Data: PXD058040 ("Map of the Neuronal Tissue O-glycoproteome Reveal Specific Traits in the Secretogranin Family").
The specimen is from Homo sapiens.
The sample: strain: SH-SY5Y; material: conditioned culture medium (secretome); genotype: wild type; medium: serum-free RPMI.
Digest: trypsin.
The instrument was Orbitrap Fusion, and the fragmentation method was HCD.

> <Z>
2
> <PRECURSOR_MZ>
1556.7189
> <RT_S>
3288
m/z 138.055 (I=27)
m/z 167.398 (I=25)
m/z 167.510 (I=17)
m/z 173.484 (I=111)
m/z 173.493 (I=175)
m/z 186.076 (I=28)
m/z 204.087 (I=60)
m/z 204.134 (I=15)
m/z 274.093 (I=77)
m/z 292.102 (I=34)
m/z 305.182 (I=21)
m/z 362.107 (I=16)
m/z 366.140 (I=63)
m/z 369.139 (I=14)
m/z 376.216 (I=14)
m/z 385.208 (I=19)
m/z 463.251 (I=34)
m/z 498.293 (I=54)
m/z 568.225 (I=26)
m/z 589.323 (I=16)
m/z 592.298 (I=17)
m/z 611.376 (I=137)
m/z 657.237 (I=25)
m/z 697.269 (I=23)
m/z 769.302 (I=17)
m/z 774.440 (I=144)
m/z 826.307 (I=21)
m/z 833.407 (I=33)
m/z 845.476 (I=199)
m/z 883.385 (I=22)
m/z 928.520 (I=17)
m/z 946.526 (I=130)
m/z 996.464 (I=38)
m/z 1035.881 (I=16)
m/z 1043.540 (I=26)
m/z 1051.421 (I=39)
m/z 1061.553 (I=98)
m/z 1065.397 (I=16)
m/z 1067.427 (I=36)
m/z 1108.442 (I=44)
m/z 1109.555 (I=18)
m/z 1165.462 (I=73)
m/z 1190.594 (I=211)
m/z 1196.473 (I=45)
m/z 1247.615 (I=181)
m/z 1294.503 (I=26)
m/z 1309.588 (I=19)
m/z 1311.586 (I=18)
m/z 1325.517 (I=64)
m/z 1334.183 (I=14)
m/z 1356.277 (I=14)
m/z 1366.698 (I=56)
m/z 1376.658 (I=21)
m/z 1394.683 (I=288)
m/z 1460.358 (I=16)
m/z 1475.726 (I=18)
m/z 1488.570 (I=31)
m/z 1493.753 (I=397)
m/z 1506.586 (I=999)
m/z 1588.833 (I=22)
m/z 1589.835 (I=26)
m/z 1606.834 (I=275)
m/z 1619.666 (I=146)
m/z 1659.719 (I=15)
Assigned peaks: b_3 at 385.208; b_4 at 498.293; y_4 at 568.225; b_5 at 611.376; y_5 at 697.269; b_6 at 774.440; y_6 at 826.307; b_7 at 845.476; b_8-H2O at 928.520; b_8 at 946.526; b_9-H2O at 1043.540; y_8 at 1051.421; b_9 at 1061.553; y_9 at 1108.442; y_10 at 1165.462; b_10 at 1190.594; b_11 at 1247.615; y_11 at 1294.503; b_12 at 1394.683; y_13-H2O at 1488.570; b_13 at 1493.753; y_13 at 1506.586; b_14-H2O at 1588.833; b_14-H2O iso1 at 1589.835; b_14 at 1606.834; y_14 at 1619.666
Shortlist:
- (cam)-IVDILYATDEGFVIPDEGGPQEEQEEY | 75%